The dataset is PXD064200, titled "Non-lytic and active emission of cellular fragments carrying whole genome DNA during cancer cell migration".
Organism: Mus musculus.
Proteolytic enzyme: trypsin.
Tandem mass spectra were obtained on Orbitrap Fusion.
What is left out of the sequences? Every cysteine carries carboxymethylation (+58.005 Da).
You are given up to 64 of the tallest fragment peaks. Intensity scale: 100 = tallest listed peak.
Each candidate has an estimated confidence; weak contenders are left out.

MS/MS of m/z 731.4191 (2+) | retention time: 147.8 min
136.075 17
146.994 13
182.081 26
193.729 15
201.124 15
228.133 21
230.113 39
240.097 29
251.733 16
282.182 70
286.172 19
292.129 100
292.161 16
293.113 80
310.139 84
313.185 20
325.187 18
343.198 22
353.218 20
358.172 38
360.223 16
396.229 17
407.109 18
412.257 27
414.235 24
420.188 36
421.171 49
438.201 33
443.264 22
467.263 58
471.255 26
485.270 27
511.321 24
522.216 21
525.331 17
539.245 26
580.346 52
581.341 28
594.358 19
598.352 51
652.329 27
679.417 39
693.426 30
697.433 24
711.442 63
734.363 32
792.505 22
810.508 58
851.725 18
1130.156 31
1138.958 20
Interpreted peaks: 182.081 [y1 +Y] | 310.139 [y2 +Q] | 438.201 [y3 +Q] | 539.245 [y4 +T] | 652.329 [y5 +L] | 201.124 [b2 +IS] | 598.352 [b6] | 711.442 [b7 +L] | 810.508 [b8 +V] | 292.129 [y2-18] | 293.113 [y2-17] | 420.188 [y3-18] | 421.171 [y3-17] | 522.216 [y4-17] | 282.182 [b3-18] | 580.346 [b6-18] | 693.426 [b7-18] | 228.133 [int. VQ] | 230.113 [int. TQ] | 313.185 [int. QAL] | 325.187 [int. LTQ-18] | 343.198 [int. LTQ] | 358.172 [int. TQQ] | 412.257 [int. VQAL] | 414.235 [int. SVVQ] | 471.255 [int. LTQQ] | 136.075 [imm Y]
Ranked matches:
* ISVVQALVLTQQY (99%)
Modifications: none
Elemental formula: C67H112N16O20
Precursor error: -0.2 ppm
Matched intensity: 66%
Bonds covered: 8 of 12
Precursor neutral mass: 1460.824 Da
Termini: one end was not made by the enzyme
Order not shown by the fragments: I1-S2, V3-A6